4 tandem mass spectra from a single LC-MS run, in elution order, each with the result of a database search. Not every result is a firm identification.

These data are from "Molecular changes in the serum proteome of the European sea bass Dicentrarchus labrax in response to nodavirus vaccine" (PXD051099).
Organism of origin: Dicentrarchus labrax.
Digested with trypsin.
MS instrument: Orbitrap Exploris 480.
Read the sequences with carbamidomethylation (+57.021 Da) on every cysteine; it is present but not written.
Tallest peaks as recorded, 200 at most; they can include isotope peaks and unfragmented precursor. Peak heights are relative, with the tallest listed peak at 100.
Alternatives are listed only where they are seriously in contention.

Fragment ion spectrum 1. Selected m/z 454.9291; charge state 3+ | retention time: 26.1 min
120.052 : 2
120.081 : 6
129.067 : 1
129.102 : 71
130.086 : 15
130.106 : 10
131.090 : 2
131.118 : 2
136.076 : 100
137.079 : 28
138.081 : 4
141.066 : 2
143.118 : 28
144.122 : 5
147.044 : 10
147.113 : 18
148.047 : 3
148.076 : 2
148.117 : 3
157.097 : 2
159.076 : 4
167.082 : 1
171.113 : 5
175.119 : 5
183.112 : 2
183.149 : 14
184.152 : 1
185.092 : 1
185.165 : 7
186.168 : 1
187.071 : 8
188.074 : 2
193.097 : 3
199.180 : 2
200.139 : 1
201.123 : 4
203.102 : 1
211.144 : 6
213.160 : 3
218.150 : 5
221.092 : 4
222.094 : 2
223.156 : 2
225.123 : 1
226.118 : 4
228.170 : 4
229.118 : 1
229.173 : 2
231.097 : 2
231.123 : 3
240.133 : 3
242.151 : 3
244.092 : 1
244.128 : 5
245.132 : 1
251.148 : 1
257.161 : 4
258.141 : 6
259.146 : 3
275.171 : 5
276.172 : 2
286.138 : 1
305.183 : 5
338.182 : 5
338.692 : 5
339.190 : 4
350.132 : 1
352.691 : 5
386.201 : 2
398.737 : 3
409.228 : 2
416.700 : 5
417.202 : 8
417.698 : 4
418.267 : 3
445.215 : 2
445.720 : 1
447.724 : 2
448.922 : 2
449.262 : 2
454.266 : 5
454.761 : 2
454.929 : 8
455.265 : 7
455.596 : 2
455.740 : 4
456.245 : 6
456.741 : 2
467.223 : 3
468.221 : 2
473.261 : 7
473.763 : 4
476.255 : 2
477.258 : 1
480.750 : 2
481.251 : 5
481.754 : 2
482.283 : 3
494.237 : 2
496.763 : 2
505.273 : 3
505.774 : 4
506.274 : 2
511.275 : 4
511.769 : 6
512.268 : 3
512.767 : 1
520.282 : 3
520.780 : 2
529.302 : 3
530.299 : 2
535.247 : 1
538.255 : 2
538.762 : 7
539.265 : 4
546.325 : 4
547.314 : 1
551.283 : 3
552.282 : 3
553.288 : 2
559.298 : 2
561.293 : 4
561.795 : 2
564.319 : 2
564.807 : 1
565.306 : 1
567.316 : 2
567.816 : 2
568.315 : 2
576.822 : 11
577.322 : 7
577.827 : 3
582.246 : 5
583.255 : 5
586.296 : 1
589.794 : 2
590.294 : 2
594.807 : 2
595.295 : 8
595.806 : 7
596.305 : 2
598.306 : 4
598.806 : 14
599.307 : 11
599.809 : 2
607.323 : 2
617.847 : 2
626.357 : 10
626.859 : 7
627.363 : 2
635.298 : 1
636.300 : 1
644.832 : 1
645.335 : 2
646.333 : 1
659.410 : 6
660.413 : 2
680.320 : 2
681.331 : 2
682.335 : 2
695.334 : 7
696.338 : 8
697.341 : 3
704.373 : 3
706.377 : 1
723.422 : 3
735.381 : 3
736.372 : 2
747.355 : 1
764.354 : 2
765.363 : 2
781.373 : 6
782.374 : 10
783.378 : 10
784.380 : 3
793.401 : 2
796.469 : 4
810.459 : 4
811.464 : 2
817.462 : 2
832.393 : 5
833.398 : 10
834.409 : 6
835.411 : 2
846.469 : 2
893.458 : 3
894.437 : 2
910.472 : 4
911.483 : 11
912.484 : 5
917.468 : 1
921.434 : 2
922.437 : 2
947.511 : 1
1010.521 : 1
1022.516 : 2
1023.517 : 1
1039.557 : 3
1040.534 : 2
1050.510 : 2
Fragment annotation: none made
Best hit: no reliable match

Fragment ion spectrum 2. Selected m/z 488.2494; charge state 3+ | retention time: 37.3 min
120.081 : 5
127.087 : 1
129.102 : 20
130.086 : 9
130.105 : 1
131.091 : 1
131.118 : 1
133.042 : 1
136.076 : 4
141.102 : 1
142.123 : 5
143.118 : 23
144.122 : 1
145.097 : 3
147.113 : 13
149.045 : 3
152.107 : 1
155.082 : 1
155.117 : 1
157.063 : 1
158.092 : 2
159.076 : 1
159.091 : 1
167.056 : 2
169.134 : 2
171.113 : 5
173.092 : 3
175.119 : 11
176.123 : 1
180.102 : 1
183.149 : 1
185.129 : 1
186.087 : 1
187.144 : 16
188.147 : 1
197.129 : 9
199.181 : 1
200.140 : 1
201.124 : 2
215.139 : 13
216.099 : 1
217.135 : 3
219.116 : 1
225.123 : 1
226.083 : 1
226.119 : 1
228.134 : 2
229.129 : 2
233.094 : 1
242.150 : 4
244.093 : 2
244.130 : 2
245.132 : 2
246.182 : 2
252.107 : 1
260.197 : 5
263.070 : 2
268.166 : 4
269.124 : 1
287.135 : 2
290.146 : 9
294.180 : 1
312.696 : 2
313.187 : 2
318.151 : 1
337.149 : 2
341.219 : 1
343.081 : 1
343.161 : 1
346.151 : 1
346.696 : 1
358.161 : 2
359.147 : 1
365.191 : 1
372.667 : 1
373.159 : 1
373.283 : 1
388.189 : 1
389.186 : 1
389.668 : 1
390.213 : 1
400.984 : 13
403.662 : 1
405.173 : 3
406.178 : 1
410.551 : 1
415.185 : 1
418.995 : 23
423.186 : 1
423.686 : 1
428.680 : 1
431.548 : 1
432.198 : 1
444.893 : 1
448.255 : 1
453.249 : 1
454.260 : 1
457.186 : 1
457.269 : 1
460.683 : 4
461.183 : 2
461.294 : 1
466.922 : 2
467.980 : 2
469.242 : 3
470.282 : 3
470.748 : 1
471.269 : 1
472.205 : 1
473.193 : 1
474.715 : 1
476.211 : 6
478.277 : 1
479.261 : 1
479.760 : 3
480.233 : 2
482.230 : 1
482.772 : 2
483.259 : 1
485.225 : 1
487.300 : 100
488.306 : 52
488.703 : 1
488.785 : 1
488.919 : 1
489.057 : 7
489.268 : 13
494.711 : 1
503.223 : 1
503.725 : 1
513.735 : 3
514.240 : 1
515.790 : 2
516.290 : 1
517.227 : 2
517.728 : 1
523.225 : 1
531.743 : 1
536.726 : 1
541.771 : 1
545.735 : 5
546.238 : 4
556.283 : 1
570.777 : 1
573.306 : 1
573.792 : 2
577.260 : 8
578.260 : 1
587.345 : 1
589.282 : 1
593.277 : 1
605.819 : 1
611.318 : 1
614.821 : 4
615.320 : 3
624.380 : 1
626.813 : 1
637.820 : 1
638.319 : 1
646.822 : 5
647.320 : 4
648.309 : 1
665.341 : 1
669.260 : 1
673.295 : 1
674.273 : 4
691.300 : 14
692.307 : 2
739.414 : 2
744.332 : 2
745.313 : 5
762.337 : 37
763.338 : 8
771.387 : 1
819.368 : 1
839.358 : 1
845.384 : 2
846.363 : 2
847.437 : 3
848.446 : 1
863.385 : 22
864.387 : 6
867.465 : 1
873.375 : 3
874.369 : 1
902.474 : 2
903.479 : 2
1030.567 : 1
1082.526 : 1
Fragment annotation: y1 at 147.113, y2 at 260.197, y3 at 373.283, y3++ at 187.144, y5 at 624.380, y5++ at 312.696, y6 at 739.414, y7 at 902.474, y8 at 1030.567, y8++ at 515.790, y9++ at 573.306, y10++ at 646.822, y10+++ at 431.548, y11+++ at 469.242, b2 at 171.113, b3 at 318.151, b7 at 839.358, b9++ at 545.735, y1-H2O at 129.102, y1-NH3 at 130.086, y10-CH4SO++ at 614.821, y10-H2O++ at 637.820, b9-H2O++ at 536.726, b10-H2O++ at 593.277, a2 at 143.118, internal NLL at 341.219, internal HNL at 365.191, internal HNLL at 478.277, Imm-Y at 136.076, y1-H2O isotope at 130.105, y1-NH3 isotope at 131.091, a2 isotope at 144.122, y8++ isotope at 516.290, b9++ isotope at 546.238, y10-CH4SO++ isotope at 615.320, y10-H2O++ isotope at 638.319, y10++ isotope at 647.320, y7 isotope at 903.479
Best hit: GLM[+15.9949]DKYDHNLLK
Chance of being right: 0.99
Taxon: Dicentrarchus labrax

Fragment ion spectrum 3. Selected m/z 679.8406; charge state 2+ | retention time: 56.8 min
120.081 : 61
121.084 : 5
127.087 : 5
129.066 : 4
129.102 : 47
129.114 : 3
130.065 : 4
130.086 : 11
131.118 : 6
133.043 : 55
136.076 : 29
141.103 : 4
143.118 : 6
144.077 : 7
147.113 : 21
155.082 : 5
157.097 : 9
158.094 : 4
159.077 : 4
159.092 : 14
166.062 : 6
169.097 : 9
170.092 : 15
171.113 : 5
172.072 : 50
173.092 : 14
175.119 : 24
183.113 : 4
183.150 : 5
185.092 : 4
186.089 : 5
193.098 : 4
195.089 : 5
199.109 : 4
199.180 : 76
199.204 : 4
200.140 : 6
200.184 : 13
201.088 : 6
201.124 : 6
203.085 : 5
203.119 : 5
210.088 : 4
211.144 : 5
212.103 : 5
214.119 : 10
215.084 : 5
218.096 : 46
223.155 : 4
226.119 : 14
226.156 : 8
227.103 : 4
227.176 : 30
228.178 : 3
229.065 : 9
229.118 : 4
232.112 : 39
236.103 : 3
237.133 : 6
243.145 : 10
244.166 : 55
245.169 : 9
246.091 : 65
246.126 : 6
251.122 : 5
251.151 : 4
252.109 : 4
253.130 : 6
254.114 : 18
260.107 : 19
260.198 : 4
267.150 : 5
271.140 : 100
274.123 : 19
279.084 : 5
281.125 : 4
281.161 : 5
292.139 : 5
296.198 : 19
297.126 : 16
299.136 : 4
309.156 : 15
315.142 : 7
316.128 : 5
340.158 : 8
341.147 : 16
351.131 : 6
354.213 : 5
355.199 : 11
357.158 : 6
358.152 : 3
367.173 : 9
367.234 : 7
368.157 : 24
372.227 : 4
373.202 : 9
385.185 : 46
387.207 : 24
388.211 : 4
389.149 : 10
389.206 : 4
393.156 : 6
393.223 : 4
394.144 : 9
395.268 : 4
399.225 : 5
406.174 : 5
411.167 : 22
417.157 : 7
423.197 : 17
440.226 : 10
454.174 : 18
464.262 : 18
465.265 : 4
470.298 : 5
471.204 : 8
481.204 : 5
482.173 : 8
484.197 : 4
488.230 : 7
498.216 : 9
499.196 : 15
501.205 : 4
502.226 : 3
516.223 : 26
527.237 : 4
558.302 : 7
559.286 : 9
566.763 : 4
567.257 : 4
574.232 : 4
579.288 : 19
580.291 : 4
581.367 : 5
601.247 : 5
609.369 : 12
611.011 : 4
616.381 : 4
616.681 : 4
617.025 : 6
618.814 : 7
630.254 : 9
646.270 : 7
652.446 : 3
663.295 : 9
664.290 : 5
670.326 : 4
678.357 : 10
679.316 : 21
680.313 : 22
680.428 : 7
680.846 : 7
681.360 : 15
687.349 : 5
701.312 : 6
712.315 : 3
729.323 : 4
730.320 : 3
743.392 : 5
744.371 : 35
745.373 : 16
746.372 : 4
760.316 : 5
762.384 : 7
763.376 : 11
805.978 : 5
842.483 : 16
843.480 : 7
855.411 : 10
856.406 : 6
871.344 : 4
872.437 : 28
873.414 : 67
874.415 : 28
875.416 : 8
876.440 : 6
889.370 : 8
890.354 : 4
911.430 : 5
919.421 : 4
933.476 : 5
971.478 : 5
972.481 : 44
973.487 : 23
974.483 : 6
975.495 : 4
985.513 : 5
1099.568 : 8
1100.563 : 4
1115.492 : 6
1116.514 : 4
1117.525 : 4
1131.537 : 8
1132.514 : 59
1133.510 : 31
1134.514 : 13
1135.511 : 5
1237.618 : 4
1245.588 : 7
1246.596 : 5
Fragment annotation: y1 at 147.113, y2 at 244.166, y3 at 373.202, y4 at 559.286, y5 at 687.349, y6 at 744.371, y7 at 873.414, y8 at 972.481, y9 at 1132.514, y9++ at 566.763, y10 at 1245.588, b2 at 227.176, b3 at 387.207, y1-H2O at 129.102, y1-NH3 at 130.086, y2-H2O at 226.156, y3-H2O at 355.199, y5-NH3 at 670.326, y7-H2O at 855.411, y9-NH3 at 1115.492, a2 at 199.180, internal CVE at 389.149, Imm-C(cam) at 133.043, Imm-W at 159.092, a2 isotope at 200.184, b2 isotope at 228.178, y2 isotope at 245.169, b3 isotope at 388.211, y6 isotope at 745.373, y6 2nd isotope at 746.372, y7 isotope at 874.415, y7 2nd isotope at 875.416, y8 isotope at 973.487, y8 2nd isotope at 974.483, y8 3rd isotope at 975.495, y9 isotope at 1133.510, y9 2nd isotope at 1134.514, y9 3rd isotope at 1135.511, y10 isotope at 1246.596
Best hit: ILCVEGQWQ[+0.9840]PK
Chance of being right: 0.90
Also possible: ILCVEGQ[+0.9840]WQPK (0.10)
Same sequence; the site is what is uncertain.
Taxon: Dicentrarchus labrax

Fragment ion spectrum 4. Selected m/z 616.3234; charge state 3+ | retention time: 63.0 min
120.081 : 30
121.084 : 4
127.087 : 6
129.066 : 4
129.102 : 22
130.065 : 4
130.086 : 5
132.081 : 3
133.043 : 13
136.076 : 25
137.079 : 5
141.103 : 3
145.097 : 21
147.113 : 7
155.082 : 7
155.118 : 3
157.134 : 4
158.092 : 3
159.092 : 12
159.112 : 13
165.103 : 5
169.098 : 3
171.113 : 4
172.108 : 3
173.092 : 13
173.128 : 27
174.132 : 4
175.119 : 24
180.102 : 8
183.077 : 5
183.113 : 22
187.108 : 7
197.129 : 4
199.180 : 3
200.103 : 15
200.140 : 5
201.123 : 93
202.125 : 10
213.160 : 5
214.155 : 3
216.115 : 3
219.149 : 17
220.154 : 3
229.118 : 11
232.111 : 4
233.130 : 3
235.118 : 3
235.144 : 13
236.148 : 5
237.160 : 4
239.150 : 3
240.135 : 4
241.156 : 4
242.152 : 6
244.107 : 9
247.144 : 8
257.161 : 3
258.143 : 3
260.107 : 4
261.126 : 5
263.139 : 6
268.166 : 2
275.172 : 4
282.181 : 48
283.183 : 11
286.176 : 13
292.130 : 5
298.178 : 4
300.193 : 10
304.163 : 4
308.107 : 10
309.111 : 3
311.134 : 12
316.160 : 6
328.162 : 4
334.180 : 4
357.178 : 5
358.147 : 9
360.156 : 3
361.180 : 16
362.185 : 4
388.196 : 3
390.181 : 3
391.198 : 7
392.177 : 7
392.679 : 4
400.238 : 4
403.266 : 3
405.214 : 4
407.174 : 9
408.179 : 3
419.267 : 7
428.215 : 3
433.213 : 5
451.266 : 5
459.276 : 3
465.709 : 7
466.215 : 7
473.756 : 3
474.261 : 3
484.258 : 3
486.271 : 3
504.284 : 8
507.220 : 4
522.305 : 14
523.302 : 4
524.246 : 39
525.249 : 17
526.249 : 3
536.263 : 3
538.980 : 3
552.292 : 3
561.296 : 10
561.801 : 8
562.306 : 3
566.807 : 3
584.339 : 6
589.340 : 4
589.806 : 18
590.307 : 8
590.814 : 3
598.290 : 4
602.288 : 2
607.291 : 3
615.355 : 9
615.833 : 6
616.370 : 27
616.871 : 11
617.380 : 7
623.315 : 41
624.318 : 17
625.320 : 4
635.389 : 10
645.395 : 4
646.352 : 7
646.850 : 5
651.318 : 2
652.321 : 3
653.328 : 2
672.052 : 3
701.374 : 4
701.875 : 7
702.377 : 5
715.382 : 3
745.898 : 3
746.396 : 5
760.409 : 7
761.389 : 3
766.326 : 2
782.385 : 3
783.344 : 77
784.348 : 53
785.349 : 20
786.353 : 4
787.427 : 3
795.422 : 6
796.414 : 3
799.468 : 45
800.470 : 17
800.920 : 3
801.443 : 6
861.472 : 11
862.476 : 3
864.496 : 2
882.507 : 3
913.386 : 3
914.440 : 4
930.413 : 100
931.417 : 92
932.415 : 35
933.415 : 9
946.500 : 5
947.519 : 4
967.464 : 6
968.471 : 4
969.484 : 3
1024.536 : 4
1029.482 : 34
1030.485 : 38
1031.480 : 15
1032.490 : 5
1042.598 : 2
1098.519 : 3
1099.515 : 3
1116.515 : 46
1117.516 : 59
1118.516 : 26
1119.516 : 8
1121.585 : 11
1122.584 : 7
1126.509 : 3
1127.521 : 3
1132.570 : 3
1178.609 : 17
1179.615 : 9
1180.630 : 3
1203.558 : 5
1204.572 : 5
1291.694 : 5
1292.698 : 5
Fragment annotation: none made
Best hit: no confident match